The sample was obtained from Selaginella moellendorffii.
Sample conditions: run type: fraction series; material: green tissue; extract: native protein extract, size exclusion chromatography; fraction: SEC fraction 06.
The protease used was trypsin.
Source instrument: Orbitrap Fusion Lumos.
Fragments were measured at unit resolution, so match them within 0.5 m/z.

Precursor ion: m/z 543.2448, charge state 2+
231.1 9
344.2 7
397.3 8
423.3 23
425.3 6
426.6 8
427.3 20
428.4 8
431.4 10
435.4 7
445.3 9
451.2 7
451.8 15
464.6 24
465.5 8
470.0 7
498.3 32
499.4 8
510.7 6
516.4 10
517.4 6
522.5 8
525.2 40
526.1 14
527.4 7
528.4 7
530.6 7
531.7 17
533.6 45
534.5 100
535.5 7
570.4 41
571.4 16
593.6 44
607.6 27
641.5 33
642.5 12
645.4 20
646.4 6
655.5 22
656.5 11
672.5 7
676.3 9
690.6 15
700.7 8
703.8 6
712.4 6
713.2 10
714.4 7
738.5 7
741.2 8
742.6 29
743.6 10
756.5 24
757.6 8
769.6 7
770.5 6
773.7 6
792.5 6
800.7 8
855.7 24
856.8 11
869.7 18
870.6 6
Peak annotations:
m/z 423.3: y3
m/z 570.4: y4
m/z 641.5: y5
m/z 756.5: y6
m/z 869.7: y7
m/z 435.4: y7++
m/z 445.3: b4
m/z 516.4: b5
m/z 738.5: y6-H2O
m/z 427.3: b4-H2O
m/z 498.3: b5-H2O
m/z 645.4: b6-H2O
m/z 792.5: b7-H2O
m/z 534.5: prec-H2O++
m/z 428.4: b4-H2O 13C
m/z 499.4: b5-H2O 13C
m/z 571.4: y4 13C
m/z 642.5: y5 13C
m/z 646.4: b6-H2O 13C
m/z 757.6: y6 13C
m/z 870.6: y7 13C
Best hit: ESLDAFM(ox)EK [confident, 99%]
Mods: oxidation on M7
Molecular formula: C46H72N10O18S
Theoretical neutral mass: 1084.4747 Da
Bond coverage: 5 of 8
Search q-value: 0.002